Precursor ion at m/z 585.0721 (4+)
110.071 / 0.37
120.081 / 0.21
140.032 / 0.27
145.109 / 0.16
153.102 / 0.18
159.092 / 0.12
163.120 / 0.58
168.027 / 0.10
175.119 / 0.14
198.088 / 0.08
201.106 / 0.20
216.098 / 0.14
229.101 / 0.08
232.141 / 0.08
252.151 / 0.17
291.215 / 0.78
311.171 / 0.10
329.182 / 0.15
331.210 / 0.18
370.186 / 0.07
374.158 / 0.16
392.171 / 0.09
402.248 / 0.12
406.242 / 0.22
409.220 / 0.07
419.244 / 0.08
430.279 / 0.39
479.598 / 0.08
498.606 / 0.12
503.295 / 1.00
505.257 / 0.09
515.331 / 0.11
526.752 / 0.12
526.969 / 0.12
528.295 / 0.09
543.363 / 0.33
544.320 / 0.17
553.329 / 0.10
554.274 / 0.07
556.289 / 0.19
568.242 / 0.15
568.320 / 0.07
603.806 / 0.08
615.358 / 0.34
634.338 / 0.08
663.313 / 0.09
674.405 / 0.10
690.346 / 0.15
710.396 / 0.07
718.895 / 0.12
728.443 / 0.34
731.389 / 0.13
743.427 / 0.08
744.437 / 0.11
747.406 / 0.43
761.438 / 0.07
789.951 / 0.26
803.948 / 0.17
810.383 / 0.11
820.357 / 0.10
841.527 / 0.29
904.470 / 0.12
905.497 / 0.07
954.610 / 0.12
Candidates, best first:
  [iTRAQ4plex]-SVVLMSHLGRPDGIPMPDK[iTRAQ4plex] [very high]
Chemical formula: C97[13C]6H173N27[15N]2O28S2; Precursor mass error: +0.2 ppm; Matched intensity: 46%; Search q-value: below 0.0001; From protein: Phosphoglycerate kinase 2 (Pgk2, P09041); Location: 57-75; Species: Mus musculus
Fragment ions: y1+ 291.215, y2+ 406.242, y3+ 503.295, y3++ 252.151, y4+ 634.338, y5+ 731.389, b1+ 232.141, b2+ 331.210, b3+ 430.279, b4+ 543.363, b5+ 674.405, b6+ 761.438, b12++ 718.895, b12+++ 479.598, b13++ 747.406, b13+++ 498.606, b14++ 803.948, b6-H2O+ 743.427, int(PM-CO) 201.106, int(PM) 229.101, immonium H 110.071, cleaved tag 145.109

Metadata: Taxonomy: Mus musculus. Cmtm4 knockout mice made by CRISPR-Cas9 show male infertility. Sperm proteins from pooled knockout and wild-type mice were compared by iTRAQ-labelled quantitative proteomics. The sample: material: sperm; itraq mix: Cmtm4 knockout and wild type. Cleavage enzyme: trypsin. Instrument: Q Exactive.